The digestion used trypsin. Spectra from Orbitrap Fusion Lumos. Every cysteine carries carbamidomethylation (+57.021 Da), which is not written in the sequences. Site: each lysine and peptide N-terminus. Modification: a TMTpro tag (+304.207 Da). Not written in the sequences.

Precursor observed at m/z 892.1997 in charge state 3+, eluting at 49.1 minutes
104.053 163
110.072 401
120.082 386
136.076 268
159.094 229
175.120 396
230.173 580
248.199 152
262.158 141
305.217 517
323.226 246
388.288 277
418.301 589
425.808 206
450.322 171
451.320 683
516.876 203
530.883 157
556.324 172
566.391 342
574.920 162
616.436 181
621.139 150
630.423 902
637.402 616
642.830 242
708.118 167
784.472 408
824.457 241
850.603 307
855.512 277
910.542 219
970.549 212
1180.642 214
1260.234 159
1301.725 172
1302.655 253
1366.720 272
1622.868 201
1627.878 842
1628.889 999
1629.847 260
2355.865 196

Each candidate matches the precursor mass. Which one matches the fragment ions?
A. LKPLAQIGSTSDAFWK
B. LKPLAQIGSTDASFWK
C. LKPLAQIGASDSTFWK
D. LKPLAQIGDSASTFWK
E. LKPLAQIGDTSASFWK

LKPLAQIGSTSDAFWK, labeled A. Compare the matched b and y ions: 12 for A, 9 for B, 9 for C, 9 for D and 9 for E.

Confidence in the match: 0.99
Matched peaks: 120.08 F immonium | 159.09 W immonium | 305.22 intact tag | 418.30 b1 | 425.81 b2²⁺ | 451.32 y1 | 566.39 b5²⁺ | 630.42 b6²⁺ | 637.40 y2 | 642.83 y9-H2O²⁺ | 784.47 y3 | 850.60 b2 | 855.51 y4 | 910.54 b12²⁺ | 970.55 y5 | 1302.66 y9